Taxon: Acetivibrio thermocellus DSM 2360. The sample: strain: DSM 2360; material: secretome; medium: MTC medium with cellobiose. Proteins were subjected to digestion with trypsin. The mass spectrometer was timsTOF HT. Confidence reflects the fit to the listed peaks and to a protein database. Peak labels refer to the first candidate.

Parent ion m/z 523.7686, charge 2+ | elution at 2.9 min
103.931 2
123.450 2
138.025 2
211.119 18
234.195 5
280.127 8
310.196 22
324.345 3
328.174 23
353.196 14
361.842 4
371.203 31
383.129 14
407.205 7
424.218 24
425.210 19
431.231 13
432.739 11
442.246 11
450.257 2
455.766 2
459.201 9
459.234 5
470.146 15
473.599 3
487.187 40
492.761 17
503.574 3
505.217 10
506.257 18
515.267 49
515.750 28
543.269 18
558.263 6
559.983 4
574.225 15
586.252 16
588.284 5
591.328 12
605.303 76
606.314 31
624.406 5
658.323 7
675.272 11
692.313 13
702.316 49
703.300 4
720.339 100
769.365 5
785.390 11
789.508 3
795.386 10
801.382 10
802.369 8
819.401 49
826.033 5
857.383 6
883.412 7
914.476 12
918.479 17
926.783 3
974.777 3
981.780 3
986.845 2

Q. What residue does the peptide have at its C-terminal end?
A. Lysine, written K.

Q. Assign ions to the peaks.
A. {"y3-H2O": 353.196, "y3": 371.203, "b7++": 407.205, "b4-H2O": 424.218, "b4-NH3": 425.210, "y4": 442.246, "int YAHS": 459.201, "precursor-NH3++": 515.267, "y5-NH3": 588.284, "b5": 605.303, "b6-H2O": 658.323, "y6-H2O": 702.316, "y6-NH3": 703.300, "y6": 720.339, "b7-H2O": 795.386, "y7-H2O": 801.382, "y7-NH3": 802.369, "y7": 819.401, "b8-NH3": 883.412, "y8": 918.479}

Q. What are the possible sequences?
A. QVVDYAHSK
Confidence: 99%